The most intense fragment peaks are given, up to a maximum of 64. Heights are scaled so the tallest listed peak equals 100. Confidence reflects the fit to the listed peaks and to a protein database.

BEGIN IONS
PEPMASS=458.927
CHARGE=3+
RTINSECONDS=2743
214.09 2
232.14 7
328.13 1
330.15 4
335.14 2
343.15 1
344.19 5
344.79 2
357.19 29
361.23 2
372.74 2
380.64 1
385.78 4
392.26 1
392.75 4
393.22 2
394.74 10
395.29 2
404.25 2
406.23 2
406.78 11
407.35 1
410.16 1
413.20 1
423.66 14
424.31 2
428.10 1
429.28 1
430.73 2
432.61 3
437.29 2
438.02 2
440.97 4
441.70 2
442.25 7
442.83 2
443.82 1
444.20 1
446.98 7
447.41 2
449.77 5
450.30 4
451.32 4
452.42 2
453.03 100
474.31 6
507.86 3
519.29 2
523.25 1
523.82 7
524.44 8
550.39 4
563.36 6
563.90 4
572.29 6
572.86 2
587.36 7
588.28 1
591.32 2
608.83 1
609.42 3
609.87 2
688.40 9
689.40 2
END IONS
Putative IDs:
#1 (+304.21)-ASSHTLLEGR, 0.99
Monoisotopic mass: 1373.7588 Da | Intensity explained: 46% | Protein: Ribonuclease 3 (rnc, A0A291QGE3) | Protein positions: 22-31 | Species: Streptomyces formicae | Observed mass: 1373.759 Da | Order taken from the database: A1-S3, G9-R10
Interpreted peaks: y2 = 232.14, y3 = 361.23, b5++ = 394.74, precursor-H2O+++ = 453.03, y4 = 474.31, b7++ = 507.86, b3 = 550.39, b8++ = 572.29, y5 = 587.36, y5 isotope = 588.28, y6 = 688.40, y6 isotope = 689.40

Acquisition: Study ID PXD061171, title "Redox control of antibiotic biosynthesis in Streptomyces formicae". The specimen is from Streptomyces formicae. Conditions of this sample: material: whole-cell biomass; medium: SFM agar; time: 5 days growth. Proteins were subjected to digestion with trypsin. Spectra from Orbitrap Eclipse, fragmentation method CID. Expect fragment mass errors of up to 0.5 m/z.